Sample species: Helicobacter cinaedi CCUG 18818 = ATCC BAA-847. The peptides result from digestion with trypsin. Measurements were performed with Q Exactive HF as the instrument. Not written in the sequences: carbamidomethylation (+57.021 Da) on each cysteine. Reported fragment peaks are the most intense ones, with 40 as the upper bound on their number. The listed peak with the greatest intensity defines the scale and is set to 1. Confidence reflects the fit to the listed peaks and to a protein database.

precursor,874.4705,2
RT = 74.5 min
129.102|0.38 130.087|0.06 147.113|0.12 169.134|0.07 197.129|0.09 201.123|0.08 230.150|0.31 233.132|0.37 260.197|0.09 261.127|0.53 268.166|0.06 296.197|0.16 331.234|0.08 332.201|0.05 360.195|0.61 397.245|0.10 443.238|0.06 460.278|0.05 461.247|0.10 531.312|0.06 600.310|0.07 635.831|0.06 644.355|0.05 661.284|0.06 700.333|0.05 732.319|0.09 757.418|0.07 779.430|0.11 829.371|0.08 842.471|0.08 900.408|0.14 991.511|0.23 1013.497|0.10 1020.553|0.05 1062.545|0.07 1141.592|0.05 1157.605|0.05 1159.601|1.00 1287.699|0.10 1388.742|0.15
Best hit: M(+15.99)LVTKPAPDFTAEAIK (very strong, 99%)
Modified residues: oxidation on M1
Elemental formula: C79H130N18O24S
Calculated mass: 1746.9226 Da
Precursor error: +2.2 ppm
Matched intensity: 87%
Backbone bonds with an ion: 12 of 15
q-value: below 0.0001
Organism: Helicobacter cinaedi
Measured neutral mass: 1746.926 Da
Order taken from the database: M1-L2, P8-D9, F10-T11
Fragment annotation:
129.102 → y1-H2O
130.087 → y1-NH3
147.113 → y1
197.129 → b2-CH4SO
201.123 → internal VT
230.150 → internal TK
233.132 → a2
260.197 → y2
261.127 → b2
296.197 → b3-CH4SO
331.234 → y3
332.201 → a3
360.195 → b3
397.245 → b4-CH4SO
460.278 → y4
461.247 → b4
531.312 → y5
600.310 → b11-H2O++
635.831 → b12-H2O++
644.355 → y12++
661.284 → internal PDFTAE
779.430 → y7
842.471 → prec-CH4SO++
991.511 → y9
1062.545 → y10
1141.592 → y11-H2O
1159.601 → y11
1287.699 → y12
1388.742 → y13